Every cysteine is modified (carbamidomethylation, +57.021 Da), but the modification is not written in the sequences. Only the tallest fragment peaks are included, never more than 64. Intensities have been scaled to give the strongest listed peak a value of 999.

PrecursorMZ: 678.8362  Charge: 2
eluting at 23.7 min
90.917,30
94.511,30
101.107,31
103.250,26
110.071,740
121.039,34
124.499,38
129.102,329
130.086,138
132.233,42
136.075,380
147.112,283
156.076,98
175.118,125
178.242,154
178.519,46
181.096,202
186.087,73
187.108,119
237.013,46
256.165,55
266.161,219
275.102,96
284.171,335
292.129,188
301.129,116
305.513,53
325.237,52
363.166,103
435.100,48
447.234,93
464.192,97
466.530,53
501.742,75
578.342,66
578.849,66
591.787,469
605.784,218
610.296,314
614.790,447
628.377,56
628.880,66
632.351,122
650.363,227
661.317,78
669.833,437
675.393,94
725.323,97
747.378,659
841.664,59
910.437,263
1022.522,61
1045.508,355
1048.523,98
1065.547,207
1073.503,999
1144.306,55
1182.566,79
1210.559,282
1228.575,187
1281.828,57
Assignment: YQALRDYYHK
Estimated confidence: 98%
Mods: none
Calculated monoisotopic mass: 1355.6622 Da
Precursor mass error: -3.2 ppm
Order not shown by the fragments: Y1-Q2, L4-R5
Labelled peaks: 147.112 -> y1 +K | 284.171 -> y2 +H | 447.234 -> y3 +Y | 610.296 -> y4 +Y | 725.323 -> y5 +D | 1065.547 -> y8 +ALR | 292.129 -> b2 +YQ | 363.166 -> b3 +A | 632.351 -> b5 +LR | 747.378 -> b6 +D | 910.437 -> b7 +Y | 1073.503 -> b8 +Y | 1210.559 -> b9 +H | 605.784 -> b9²⁺ | 129.102 -> y1-H2O | 130.086 -> y1-NH3 | 266.161 -> y2-H2O | 1048.523 -> y8-NH3 | 275.102 -> b2-NH3 | 1045.508 -> a8 | 1182.566 -> a9 | 669.833 -> p-H2O²⁺ | 301.129 -> internal YH | 464.192 -> internal YYH | 101.107 -> Imm-K | 110.071 -> Imm-H | 136.075 -> Imm-Y

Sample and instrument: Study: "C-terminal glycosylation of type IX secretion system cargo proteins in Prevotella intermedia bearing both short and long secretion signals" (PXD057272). The sample is from Prevotella intermedia ATCC 25611 = DSM 20706. Sample details: strain: ATCC 25611; medium: brain-heart infusion and tryptic soy broth with hemin, vitamin K and cysteine; time: 24 h growth. Proteins were proteolysed with trypsin. Recorded with HCD fragmentation (instrument: Orbitrap Fusion Lumos).